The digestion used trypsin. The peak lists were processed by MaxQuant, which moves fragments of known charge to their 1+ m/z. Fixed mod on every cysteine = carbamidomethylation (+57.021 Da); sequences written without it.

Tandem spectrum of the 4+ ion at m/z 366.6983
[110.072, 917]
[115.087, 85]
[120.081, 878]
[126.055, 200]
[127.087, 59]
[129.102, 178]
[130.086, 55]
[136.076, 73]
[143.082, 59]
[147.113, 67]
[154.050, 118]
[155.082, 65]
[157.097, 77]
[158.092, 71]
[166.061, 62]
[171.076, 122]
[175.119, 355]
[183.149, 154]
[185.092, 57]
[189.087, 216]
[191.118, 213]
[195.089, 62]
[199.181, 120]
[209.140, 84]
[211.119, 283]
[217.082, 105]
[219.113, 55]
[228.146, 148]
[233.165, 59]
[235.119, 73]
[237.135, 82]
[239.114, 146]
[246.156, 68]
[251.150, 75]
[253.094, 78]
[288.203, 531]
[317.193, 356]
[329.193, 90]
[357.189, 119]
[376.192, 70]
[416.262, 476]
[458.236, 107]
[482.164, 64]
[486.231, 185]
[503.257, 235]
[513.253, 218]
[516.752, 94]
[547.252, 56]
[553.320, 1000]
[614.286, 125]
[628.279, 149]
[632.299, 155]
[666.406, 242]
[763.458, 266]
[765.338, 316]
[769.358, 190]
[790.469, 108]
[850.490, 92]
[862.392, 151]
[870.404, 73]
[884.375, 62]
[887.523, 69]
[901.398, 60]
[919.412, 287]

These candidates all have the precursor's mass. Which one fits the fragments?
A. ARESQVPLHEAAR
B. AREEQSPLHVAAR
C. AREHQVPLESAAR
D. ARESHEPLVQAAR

The answer is B. Matching the b and y ions to the spectrum gives 5 for A, 12 for B, 5 for C and 5 for D.

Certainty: 99%
What each peak is: y1 (175.119) | y2 (246.156) | y3 (317.193) | y4 (416.262) | y5 (553.320) | y6 (666.406) | y7 (763.458) | y8 (850.490) | b2 (228.146) | b3 (357.189) | b4 (486.231) | b5 (614.286) | y1-NH3 (158.092) | b2-NH3 (211.119) | a3 (329.193) | a4 (458.236) | internal AA-CO (115.087) | internal AA (143.082) | internal SP-CO (157.097) | internal SP (185.092) | internal HV-CO (209.140) | internal HV (237.135) | internal LH (251.150) | imm(H) (110.072)